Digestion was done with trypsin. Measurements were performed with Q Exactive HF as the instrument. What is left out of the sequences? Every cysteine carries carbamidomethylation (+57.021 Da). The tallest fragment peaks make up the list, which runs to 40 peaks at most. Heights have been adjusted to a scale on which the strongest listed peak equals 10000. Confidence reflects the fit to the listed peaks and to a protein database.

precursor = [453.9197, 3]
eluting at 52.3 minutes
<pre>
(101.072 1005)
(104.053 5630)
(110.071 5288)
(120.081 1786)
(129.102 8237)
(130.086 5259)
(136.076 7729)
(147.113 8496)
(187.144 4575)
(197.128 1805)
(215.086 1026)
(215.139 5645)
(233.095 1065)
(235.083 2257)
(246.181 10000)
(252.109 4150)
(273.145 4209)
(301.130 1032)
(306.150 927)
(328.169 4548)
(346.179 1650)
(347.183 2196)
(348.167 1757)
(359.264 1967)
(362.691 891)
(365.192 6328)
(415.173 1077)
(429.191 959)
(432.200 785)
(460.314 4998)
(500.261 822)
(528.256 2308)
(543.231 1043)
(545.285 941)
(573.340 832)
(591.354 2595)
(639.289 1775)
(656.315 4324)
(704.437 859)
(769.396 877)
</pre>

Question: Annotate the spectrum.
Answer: {"y1 +K": 147.113, "y3²⁺ +IL": 187.144, "y6 +VMT": 704.437, "b3 +LNH": 365.192, "b4 +Y": 528.256, "b5 +Q": 656.315, "y1-H2O": 129.102, "y1-NH3": 130.086, "b3-H2O": 347.183, "b3-NH3": 348.167, "b5-NH3": 639.289, "a4": 500.261, "internal TI-H2O": 197.128, "internal MT-H2O": 215.086, "internal TI": 215.139, "internal MT": 233.095, "internal NH": 252.109, "internal HY": 301.130, "internal MTI-H2O": 328.169, "internal MTI": 346.179, "internal NHY": 415.173, "internal HYQ": 429.191, "internal NHYQ": 543.231, "imm Q": 101.072, "imm M": 104.053, "imm H": 110.071, "imm Y": 136.076}

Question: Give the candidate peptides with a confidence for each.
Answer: LNHYQVMTILK
Confidence: high

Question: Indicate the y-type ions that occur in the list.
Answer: y1, y3 and y6.

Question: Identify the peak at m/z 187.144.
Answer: m/z 187.144 is assigned as y3²⁺, that is, the last 3 residues (ILK), charge 2+.

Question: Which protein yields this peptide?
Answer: Lipoxygenase domain-containing protein (DPMN_013216, A0A9D4N7C5), residues 361 to 371 (shared; other genes: 1).

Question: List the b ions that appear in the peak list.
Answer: b3, b4 and b5.